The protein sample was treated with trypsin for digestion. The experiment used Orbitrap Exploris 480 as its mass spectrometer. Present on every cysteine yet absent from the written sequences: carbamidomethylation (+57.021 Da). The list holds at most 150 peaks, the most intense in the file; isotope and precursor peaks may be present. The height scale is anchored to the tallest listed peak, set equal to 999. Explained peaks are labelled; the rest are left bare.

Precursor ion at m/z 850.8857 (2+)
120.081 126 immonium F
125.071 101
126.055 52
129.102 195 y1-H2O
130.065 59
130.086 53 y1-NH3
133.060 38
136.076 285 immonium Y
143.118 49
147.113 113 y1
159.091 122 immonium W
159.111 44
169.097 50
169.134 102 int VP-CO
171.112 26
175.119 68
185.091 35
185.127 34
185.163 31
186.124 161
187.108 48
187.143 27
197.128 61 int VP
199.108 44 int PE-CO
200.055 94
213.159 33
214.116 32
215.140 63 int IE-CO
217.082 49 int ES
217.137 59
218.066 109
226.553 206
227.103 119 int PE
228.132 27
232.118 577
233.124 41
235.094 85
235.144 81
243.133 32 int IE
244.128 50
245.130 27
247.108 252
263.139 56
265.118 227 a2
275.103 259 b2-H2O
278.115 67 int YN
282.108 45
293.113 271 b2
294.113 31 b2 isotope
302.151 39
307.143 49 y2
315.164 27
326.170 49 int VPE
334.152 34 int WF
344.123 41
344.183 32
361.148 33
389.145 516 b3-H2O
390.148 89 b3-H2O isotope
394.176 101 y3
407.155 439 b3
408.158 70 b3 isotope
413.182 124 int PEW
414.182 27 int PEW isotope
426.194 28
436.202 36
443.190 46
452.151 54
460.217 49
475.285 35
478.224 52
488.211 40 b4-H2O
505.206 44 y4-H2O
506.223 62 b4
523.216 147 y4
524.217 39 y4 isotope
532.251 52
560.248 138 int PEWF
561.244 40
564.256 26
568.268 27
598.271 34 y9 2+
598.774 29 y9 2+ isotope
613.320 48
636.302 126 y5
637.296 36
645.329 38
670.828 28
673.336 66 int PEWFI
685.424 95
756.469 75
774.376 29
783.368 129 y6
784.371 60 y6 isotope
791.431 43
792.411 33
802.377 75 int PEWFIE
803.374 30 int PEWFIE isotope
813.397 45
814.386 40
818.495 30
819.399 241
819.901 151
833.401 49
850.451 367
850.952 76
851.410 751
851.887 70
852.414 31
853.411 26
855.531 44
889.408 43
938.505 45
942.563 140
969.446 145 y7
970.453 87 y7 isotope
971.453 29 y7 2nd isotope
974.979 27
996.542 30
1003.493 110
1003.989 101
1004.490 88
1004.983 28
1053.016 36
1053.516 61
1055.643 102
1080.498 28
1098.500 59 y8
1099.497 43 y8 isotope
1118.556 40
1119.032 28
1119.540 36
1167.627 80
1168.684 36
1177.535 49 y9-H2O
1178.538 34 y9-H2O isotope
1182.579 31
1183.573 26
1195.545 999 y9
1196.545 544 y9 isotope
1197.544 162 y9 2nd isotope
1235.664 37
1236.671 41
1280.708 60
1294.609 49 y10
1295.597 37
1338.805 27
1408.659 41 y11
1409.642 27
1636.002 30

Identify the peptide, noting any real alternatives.
EYNVPEWFIESCK
Estimated confidence: 99%

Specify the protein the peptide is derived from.
DNA polymerase III PolC-type (polC, H9UEM6), residues 1205 to 1217.

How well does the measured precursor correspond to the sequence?
+1.0 ppm, based on a calculated m/z of 850.8849.

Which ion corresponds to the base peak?
The ion y9 gives the peak at m/z 1195.545; it corresponds to the last 9 residues (PEWFIESCK), charge 1+.

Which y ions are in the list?
y1, y2, y3, y4, y5, y6, y7, y8, y9, y10 and y11.